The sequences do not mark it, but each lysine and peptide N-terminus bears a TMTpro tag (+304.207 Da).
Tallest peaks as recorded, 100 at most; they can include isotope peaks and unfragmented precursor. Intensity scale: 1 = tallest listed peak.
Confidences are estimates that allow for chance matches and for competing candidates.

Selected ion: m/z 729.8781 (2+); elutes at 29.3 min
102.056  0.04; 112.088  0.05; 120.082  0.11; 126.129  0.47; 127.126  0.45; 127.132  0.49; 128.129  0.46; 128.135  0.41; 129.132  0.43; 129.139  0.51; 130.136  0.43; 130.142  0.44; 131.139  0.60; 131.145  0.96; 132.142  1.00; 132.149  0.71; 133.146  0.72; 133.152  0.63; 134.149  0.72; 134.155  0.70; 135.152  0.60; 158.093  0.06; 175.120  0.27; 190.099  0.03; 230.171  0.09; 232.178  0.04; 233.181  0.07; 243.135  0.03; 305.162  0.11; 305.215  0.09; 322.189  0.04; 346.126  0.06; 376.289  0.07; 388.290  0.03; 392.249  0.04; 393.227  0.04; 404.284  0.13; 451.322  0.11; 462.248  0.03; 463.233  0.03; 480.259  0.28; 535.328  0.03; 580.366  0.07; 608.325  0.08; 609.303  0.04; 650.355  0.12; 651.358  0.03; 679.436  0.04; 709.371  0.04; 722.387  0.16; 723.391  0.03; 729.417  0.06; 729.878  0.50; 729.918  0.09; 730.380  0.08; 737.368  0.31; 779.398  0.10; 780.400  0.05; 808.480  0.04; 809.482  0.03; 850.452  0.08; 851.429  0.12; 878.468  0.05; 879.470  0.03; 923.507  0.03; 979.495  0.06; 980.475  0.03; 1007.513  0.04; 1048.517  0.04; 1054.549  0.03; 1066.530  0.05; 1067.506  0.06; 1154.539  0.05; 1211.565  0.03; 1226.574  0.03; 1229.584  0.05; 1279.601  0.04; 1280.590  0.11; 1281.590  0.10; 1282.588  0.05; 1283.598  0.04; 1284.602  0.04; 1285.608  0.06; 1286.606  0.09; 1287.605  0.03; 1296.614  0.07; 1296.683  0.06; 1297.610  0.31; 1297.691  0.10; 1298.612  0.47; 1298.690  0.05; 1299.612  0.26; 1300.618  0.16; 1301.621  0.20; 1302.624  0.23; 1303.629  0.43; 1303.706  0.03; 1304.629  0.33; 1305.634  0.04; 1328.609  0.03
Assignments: y1 175.120, y2 322.189, y3 393.227, y4 480.259, y5 609.303, y6 722.387, y7 851.429, y8 980.475, y9 1067.506, b1 392.249, b3 608.325, b4 737.368, b5 850.452, b6 979.495, b7 1066.530, y1-17 158.093, y2-17 305.162, y4-18 462.248, y4-17 463.233, b7-18 1048.517, a4 709.371, precursor^2 729.878, internal SEE 346.126, imm E 102.056, imm R-17 112.088, imm F 120.082, whole tag 305.215, tag reporter 126.129, tag reporter 127.126, tag reporter 127.132, tag reporter 128.129, tag reporter 128.135, tag reporter 129.132, tag reporter 129.139, tag reporter 130.136, tag reporter 130.142, tag reporter 131.139, tag reporter 131.145, tag reporter 132.142, tag reporter 132.149, tag reporter 133.146, tag reporter 133.152, tag reporter 134.149, tag reporter 134.155, tag reporter 135.152, y6 isotope 723.391, precursor^2 isotope 730.380
Candidate peptides: {"SSEEIESAFR": "99%"}
Chemical formula: C56[13C]7H100N14[15N]2O23; Monoisotopic mass: 1457.7323 Da; Intensity explained: 73%; Precursor neutral mass: 1457.742 Da; Order not shown by the fragments: none
Probably co-isolated: VMDEVEK (2+, m/z 729.42): y1 451.322, b2 535.328, y2 580.366, b3 650.355, y3 679.436, b4 779.398, y4 808.480, b5 878.468, y5 923.507, b6 1007.513, y6 1054.549

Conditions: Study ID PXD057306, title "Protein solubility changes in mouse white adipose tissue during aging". Material from Mus musculus was analysed. Experimental condition: run type: fraction series; material: white adipose tissue; fraction: basic pH reverse phase fraction 19. The peptides come from proteins digested with trypsin. Run on Q Exactive HF, fragmented with HCD.